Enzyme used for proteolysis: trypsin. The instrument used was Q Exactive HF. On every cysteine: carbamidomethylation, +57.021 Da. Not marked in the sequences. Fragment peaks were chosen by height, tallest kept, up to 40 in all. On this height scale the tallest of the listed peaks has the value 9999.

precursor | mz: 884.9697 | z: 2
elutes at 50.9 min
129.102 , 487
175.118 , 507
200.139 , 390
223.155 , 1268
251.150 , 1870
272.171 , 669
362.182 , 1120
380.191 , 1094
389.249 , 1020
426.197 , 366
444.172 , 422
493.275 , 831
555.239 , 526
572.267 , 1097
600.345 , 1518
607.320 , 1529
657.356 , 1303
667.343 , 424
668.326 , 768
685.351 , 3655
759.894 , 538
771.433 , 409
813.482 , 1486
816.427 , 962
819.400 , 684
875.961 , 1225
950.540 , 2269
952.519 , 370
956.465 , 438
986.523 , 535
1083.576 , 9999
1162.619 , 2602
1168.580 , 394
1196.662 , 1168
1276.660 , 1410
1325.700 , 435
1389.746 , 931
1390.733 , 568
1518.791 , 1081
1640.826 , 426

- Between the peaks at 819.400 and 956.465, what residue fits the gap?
  The observed gap, 137.065, agrees with the residue mass of histidine (H), 137.059.

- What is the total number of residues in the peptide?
  15 amino acid residues.

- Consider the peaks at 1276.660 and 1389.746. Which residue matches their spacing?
  They sit 113.086 apart, and that matches leucine or isoleucine (L/I) (residue mass 113.084).

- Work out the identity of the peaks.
  175.118 y1, 389.249 y3, 813.482 y7, 950.540 y8, 1162.619 y10, 1276.660 y11, 1389.746 y12, 1518.791 y13, 759.894 y13^2, 251.150 b2, 380.191 b3, 493.275 b4, 607.320 b5, 819.400 b7, 956.465 b8, 362.182 b3-H2O, 223.155 a2, 875.961 precursor-H2O^2

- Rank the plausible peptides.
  {"HLEINPDHPVIDTLR": "almost certain"}
Looks chimeric with: KGEQEIPGLTDTNIPR [z=2] - 272.171 y2, 572.267 b5, 600.345 y5, 685.351 b6, 986.523 y9, 1083.576 y10, 1168.580 b11, 1196.662 y11, 1325.700 y12